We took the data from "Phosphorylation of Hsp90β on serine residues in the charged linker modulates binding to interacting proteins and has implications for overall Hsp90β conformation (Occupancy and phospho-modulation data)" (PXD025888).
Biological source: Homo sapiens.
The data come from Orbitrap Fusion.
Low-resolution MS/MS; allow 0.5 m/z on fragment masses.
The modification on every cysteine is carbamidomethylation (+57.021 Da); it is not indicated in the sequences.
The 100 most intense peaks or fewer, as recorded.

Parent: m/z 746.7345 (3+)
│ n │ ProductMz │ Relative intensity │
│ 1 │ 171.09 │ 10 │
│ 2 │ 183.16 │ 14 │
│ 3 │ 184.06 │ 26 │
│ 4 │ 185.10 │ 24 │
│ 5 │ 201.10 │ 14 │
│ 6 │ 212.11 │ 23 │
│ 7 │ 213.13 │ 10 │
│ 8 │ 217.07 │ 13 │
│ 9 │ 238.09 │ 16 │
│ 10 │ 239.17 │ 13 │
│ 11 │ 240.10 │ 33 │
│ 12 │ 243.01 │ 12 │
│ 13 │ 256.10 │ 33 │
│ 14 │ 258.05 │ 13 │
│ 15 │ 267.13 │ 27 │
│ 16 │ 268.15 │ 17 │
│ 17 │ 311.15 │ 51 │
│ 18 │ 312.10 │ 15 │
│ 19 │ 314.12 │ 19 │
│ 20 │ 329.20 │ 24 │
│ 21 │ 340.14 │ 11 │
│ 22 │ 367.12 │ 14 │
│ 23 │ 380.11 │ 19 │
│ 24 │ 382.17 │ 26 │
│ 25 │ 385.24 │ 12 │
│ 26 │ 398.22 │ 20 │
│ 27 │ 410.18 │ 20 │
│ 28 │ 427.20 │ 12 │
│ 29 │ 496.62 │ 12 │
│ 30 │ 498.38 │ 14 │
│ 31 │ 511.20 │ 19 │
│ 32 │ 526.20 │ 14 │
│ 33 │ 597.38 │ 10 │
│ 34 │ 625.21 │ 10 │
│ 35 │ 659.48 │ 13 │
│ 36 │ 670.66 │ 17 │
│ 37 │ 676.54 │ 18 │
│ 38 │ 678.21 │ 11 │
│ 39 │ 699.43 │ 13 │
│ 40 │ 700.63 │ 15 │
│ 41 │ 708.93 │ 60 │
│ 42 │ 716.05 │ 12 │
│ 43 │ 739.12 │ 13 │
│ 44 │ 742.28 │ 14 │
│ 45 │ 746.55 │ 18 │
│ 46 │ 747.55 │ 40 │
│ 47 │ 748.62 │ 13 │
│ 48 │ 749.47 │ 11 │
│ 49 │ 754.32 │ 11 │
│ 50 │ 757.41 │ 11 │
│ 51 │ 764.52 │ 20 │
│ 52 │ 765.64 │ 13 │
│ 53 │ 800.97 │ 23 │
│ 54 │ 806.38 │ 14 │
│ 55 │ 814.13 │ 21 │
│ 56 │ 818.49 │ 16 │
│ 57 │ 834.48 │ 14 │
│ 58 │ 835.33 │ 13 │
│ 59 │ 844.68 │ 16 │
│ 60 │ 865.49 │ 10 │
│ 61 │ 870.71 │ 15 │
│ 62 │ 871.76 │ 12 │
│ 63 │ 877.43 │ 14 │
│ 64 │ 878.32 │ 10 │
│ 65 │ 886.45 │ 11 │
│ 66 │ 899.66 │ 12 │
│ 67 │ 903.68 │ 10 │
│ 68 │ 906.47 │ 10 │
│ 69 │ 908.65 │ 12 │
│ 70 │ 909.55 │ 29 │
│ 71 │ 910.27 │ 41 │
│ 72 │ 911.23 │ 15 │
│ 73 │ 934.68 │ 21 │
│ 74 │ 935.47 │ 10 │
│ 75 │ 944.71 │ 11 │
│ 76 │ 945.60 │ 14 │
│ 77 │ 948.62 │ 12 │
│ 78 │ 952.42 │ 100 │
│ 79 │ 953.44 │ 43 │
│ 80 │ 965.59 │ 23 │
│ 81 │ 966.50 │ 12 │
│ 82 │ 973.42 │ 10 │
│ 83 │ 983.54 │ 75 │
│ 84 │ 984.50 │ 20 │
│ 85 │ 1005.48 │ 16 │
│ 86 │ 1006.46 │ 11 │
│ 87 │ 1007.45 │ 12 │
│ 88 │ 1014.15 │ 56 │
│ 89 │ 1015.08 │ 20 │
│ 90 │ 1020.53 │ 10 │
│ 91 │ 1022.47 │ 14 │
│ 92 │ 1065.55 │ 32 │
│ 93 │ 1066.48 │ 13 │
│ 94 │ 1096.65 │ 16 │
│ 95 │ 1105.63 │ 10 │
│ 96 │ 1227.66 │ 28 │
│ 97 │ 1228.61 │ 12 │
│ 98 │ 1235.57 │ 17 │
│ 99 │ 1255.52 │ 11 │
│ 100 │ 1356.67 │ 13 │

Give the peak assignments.
256.10 [y2 +TK[Label:13C(6)15N(2)]], 385.24 [y3 +E], 498.38 [y4 +I], 597.38 [y5 +V], 910.27 [y8 +SLL], 1007.45 [y9 +P], 700.63 [y12²⁺ +ER[Label:13C(6)15N(4)]P], 757.41 [y13²⁺ +N], 800.97 [y14²⁺ +S], 844.68 [y15²⁺ +S], 908.65 [y16²⁺ +Q], 965.59 [y17²⁺ +N], 1014.15 [y18²⁺ +P], 212.11 [b2 +NP], 238.09 [y2-H2O], 367.12 [y3-H2O], 184.06 [a2], 911.23 [y8+i]

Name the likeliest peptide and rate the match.
NPPNQSSNER[Label:13C(6)15N(4)]PPSLLVIETK[Label:13C(6)15N(2)] - 99%

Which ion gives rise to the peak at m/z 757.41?
You are looking at y13²⁺ at m/z 757.41, which corresponds to the last 13 residues (NERPPSLLVIETK), charge 2+.